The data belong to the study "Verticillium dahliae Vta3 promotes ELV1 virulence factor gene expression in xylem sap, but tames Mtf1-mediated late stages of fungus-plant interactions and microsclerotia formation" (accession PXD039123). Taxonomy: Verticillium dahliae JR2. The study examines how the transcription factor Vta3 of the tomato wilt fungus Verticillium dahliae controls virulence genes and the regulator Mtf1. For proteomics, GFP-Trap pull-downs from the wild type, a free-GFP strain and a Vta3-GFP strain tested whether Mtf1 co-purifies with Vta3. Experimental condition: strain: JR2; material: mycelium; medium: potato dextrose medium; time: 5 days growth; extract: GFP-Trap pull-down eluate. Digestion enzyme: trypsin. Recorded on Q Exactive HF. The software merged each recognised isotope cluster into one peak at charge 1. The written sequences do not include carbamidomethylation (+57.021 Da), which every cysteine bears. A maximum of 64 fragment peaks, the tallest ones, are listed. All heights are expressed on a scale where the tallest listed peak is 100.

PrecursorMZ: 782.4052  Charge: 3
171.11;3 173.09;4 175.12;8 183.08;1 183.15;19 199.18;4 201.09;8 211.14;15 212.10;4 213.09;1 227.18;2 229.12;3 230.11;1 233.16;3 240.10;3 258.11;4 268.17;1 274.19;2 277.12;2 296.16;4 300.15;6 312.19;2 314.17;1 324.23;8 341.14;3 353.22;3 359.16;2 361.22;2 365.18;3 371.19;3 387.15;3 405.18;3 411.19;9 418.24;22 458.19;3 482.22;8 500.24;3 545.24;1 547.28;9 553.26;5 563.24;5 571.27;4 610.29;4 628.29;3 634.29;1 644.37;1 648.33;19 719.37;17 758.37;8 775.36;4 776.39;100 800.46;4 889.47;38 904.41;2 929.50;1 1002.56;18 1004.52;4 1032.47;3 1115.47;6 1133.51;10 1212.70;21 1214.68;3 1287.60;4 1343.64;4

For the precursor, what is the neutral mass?
Mass (neutral) 2344.194 Da, computed as (m/z − 1.00728) × 3.

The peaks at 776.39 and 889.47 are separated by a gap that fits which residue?
A gap of 113.08 fits leucine or isoleucine (L/I), residue mass 113.08.

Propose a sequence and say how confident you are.
EALDAAGFEQTPIILGATEGSVR - 99%

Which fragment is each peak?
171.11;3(internal LG) 173.09;4(a(2)) 175.12;8(y(1)) 183.08;1(b(2)-H2O) 183.15;19(internal PI-CO) 199.18;4(internal II-CO) 201.09;8(b(2)) 211.14;15(internal PI) 212.10;4(internal QT-H2O) 213.09;1(none) 227.18;2(internal II) 229.12;3(internal LD) 230.11;1(internal QT) 233.16;3(none) 240.10;3(internal EQ-H2O) 258.11;4(internal EQ) 268.17;1(none) 274.19;2(y(2)) 277.12;2(internal FE) 296.16;4(b(3)-H2O) 300.15;6(internal ALD) 312.19;2(internal TPI) 314.17;1(b(3)) 324.23;8(internal PII) 341.14;3(internal EQT-H2O) 353.22;3(none) 359.16;2(internal EQT) 361.22;2(y(3)) 365.18;3(none) 371.19;3(internal ALDA) 387.15;3(none) 405.18;3(internal FEQ) 411.19;9(b(4)-H2O) 418.24;22(y(4)) 458.19;3(none) 482.22;8(b(5)-H2O) 500.24;3(b(5)) 545.24;1(none) 547.28;9(y(5)) 553.26;5(b(6)-H2O) 563.24;5(none) 571.27;4(b(6)) 610.29;4(b(7)-H2O) 628.29;3(b(7)) 634.29;1(none) 644.37;1(none) 648.33;19(y(6)) 719.37;17(y(7)) 758.37;8(y(8)-H2O) 775.36;4(b(8)) 776.39;100(y(8)) 800.46;4(none) 889.47;38(y(9)) 904.41;2(b(9)) 929.50;1(none) 1002.56;18(y(10)) 1004.52;4(none) 1032.47;3(b(10)) 1115.47;6(none) 1133.51;10(b(11)) 1212.70;21(y(12)) 1214.68;3(none) 1287.60;4(none) 1343.64;4(b(13))

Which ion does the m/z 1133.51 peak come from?
At m/z 1133.51 the ion is b(11), which denotes the first 11 residues (EALDAAGFEQT), charge 1+.